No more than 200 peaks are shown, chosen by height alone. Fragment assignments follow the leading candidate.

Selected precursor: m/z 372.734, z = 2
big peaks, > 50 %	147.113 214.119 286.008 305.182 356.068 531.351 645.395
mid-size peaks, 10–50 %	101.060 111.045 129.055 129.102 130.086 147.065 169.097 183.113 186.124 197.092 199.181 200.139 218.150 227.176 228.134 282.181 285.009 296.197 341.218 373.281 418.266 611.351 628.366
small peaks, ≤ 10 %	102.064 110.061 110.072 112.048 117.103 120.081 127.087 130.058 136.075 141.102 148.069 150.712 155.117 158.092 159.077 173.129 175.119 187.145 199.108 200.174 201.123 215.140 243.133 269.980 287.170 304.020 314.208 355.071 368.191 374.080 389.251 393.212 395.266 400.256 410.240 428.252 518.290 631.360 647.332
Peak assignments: 147.113 (y(1)+), 218.150 (y(2)+), 305.182 (y(3)+), 418.266 (y(4)+), 531.351 (y(5)+), 645.395 (y(6)+), 214.119 (b(2)+), 129.102 (y(1)-H2O+), 130.086 (y(1)-NH3+), 200.139 (y(2)-H2O+), 201.123 (y(2)-NH3+), 287.170 (y(3)-H2O+), 400.256 (y(4)-H2O+), 628.366 (y(6)-NH3+), 197.092 (b(2)-NH3+), 186.124 (a(2)+), 159.077 (internal SA), 199.181 (internal LL-CO), 227.176 (internal LL), 228.134 (internal NL), 296.197 (internal LLS-H2O), 314.208 (internal LLS), 341.218 (internal NLL), 428.252 (internal NLLS)
Ranked matches:
1) VNLLSAK [0.99]
Elemental formula: C33H61N9O10
Calculated monoisotopic mass: 743.4541 Da
Share of listed intensity explained: 60%
Cleavages seen: 6 of 6
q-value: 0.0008
Protein: RNA polymerase sigma factor SigA (sigA, P06224)
Position in protein: 112-118
Organism: Bacillus subtilis
Neutral mass: 743.453 Da

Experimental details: The analysed material came from Bacillus subtilis subsp. subtilis str. 168. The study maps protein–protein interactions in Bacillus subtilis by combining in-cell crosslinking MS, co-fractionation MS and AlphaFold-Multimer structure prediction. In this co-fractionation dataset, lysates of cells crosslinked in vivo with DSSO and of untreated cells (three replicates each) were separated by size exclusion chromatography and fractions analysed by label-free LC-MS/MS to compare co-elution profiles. Experimental condition: strain: 168. Peptides were generated by digestion with trypsin. Measurements were performed with Q Exactive as the instrument.